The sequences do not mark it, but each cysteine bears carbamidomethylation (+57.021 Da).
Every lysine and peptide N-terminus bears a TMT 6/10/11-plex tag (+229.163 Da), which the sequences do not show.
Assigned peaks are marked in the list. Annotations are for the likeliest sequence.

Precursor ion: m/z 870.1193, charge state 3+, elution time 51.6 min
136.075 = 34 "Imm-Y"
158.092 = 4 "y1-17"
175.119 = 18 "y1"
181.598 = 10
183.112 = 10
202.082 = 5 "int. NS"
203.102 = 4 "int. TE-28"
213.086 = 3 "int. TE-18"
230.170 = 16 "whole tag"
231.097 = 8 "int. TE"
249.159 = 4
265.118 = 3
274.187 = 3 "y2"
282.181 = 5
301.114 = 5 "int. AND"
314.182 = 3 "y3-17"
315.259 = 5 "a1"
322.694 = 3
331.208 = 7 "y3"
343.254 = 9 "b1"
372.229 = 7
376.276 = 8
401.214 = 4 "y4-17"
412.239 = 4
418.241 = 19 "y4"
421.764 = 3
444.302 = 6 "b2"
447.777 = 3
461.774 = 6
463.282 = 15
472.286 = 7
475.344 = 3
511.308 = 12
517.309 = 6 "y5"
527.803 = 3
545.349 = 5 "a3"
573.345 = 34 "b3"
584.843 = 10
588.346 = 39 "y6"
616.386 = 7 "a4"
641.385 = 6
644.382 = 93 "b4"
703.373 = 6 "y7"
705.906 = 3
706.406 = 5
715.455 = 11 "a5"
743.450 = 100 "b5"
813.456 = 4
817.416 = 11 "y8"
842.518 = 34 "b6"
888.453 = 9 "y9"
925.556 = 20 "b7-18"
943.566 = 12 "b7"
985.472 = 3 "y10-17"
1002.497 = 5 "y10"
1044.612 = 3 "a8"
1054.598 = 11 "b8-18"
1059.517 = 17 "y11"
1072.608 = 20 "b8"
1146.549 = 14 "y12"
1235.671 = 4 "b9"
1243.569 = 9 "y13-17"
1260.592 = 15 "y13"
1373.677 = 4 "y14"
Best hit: LTEAVVTEYLNSGNANDAVSGVR
Confidence in the match: very high
Modifications: only the fixed ones | Chemical formula: C108[13C]4H183N30[15N]O40 | Monoisotopic mass: 2607.3343 Da | Matched intensity: 83% | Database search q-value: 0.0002 | Neutral mass: 2607.336 Da | Order not shown by the fragments: none

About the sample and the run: organism=Rattus norvegicus. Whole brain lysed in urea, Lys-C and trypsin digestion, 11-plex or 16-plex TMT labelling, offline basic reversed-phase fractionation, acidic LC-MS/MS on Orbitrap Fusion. Sample details: material: whole brain. The sample was digested using trypsin. How were the spectra acquired? On Orbitrap Fusion, using HCD.